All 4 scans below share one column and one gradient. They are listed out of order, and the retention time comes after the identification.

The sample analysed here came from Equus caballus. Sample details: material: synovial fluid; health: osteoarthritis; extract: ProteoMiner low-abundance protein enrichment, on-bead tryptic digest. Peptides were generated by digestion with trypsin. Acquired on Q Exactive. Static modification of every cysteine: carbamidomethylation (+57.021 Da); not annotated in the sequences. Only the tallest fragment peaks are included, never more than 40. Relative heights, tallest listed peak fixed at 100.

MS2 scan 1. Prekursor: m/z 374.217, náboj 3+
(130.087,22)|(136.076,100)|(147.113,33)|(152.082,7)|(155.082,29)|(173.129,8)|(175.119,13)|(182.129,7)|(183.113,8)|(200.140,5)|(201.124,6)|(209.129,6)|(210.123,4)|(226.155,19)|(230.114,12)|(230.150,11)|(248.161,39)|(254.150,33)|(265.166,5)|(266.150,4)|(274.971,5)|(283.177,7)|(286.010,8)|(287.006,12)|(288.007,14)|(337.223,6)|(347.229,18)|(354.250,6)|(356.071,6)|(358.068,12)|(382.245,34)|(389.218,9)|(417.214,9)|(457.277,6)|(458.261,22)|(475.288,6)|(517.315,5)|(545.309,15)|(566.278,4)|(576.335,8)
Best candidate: KPGVYTQVTK
Confidence in the match: secure
Ion assignments: y1 at 147.113, y2 at 248.161, y3 at 347.229, y4 at 475.288, y5 at 576.335, b2 at 226.155, b3 at 283.177, b4 at 382.245, b5 at 545.309, y1-NH3 at 130.087, y2-H2O at 230.150, y4-H2O at 457.277, y4-NH3 at 458.261, b2-NH3 at 209.129, b3-H2O at 265.166, b3-NH3 at 266.150, b4-NH3^2+ at 183.113, a4 at 354.250, a5 at 517.315, int PG at 155.082, int VT-CO at 173.129, int VT at 201.124, int TQ at 230.114, int PGV at 254.150, int PGVY at 417.214, imm. Y at 136.076
Recorded at 17.6 min

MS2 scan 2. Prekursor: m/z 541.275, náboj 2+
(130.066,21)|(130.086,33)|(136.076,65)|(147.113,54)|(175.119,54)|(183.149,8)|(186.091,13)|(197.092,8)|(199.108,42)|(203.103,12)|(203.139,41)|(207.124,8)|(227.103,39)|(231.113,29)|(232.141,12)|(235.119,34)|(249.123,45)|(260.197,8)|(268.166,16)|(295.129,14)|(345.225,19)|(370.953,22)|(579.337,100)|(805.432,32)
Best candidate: EFPEPHLGR
Confidence in the match: secure
Ion assignments: y1 at 175.119, y2 at 232.141, y3 at 345.225, y5 at 579.337, y7 at 805.432, a2 at 249.123
Recorded at 30.7 min

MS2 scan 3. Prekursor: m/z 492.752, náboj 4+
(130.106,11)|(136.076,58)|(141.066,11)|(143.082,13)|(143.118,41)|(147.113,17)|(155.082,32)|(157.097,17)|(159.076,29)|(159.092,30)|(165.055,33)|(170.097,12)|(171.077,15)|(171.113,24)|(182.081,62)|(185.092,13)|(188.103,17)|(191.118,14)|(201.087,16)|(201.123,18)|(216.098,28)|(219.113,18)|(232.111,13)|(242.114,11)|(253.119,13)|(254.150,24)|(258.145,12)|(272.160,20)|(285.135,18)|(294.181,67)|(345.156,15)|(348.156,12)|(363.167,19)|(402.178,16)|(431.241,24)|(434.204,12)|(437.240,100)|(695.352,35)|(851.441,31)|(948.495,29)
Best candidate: NTFAEVTGLSPGVTYHFK
Confidence in the match: secure
Ion assignments: y1 at 147.113, y2 at 294.181, y3 at 431.241, y5 at 695.352, y7 at 851.441, y8 at 948.495, b2 at 216.098, b3 at 363.167, b4 at 434.204, b3-H2O at 345.156, a2 at 188.103, int SPG at 242.114, int PGV at 254.150, int VTG at 258.145, int TGL at 272.160, int FAE at 348.156, int TYH at 402.178, imm. Y at 136.076
Recorded at 46.6 min

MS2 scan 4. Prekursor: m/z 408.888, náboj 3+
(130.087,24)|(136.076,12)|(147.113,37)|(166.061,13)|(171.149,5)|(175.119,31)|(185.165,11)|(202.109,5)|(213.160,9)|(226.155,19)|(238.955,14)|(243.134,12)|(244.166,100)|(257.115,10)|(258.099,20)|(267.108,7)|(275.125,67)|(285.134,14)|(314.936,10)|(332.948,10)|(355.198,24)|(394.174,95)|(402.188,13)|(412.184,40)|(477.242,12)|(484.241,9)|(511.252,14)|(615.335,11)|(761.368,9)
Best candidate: HHHVVLEEPK
Confidence in the match: secure
Ion assignments: y1 at 147.113, y2 at 244.166, y5 at 615.335, b2 at 275.125, b3 at 412.184, b4 at 511.252, y1-NH3 at 130.087, y2-H2O at 226.155, y3-H2O at 355.198, y4-H2O at 484.241, b2-H2O at 257.115, b3-H2O at 394.174, int VL-CO at 185.165, int VL at 213.160, int LE at 243.134
Recorded at 16.2 min